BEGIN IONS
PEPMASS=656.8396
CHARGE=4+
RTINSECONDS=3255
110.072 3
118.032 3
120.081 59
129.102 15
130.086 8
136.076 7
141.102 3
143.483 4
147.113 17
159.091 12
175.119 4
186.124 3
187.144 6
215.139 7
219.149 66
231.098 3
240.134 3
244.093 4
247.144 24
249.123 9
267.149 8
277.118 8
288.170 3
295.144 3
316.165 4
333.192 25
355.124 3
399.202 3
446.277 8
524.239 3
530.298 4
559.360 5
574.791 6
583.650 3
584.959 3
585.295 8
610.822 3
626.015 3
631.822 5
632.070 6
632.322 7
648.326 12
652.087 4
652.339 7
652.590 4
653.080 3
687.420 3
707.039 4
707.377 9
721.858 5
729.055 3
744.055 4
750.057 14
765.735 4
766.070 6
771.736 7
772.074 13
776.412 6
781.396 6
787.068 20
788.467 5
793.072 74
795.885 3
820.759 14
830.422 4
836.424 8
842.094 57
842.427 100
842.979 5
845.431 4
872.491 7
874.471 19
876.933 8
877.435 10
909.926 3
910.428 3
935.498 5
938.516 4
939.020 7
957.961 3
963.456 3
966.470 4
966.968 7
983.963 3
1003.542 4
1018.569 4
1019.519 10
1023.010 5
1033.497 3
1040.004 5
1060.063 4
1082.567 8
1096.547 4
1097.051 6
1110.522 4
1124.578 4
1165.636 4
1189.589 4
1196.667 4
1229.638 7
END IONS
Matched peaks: immonium H 110.072 | immonium F 120.081 | y1-H2O+ 129.102 | y1-NH3+ 130.086 | y1+ 147.113 | immonium W 159.091 | a2+ 219.149 | int. EN 244.093 | b2+ 247.144 | int. FE-CO 249.123 | int. FF-CO 267.149 | int. FE 277.118 | int. FF 295.144 | y2-NH3+ 316.165 | y2+ 333.192 | y3+ 446.277 | y4+ 559.360 | y13+++ 583.650 | y19++++ 632.070 | y19++++ M+1 632.322 | precursor-H2O++++ 652.339 | precursor-NH3++++ 652.590 | y5+ 687.420 | y16+++ 707.377 | y6+ 788.467 | b13-H2O++ 836.424 | y19+++ 842.427 | b13++ 845.431 | b14-H2O++ 909.926 | b14-NH3++ 910.428 | y7+ 935.498 | y14++ 939.020 | y15++ 1003.542 | y8-CH4SO+ 1018.569 | b16++ 1033.497 | y8+ 1082.567 | y9-CH4SO+ 1165.636 | y18++ 1189.589 | y9+ 1229.638
Best candidate: VFEENEKPVHK(cm)FFM(ox)TQIIWK
Certainty: doubtful, 20%
Close rivals: VFEENEK(cm)PVHKFFM(ox)TQIIWK, doubtful, 15%; none of these, leaning, 65%

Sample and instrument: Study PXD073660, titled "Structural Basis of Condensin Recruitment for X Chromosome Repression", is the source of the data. The sample material stems from Caenorhabditis elegans. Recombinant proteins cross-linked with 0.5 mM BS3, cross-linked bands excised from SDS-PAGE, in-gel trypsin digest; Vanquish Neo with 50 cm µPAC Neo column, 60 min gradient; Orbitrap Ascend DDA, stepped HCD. The sample: treatment: BS3 cross-linking; dose: 0.5 mM BS3; extract: in-gel trypsin digest of cross-linked bands. Digestion of the proteins employed trypsin. Run on Orbitrap Ascend.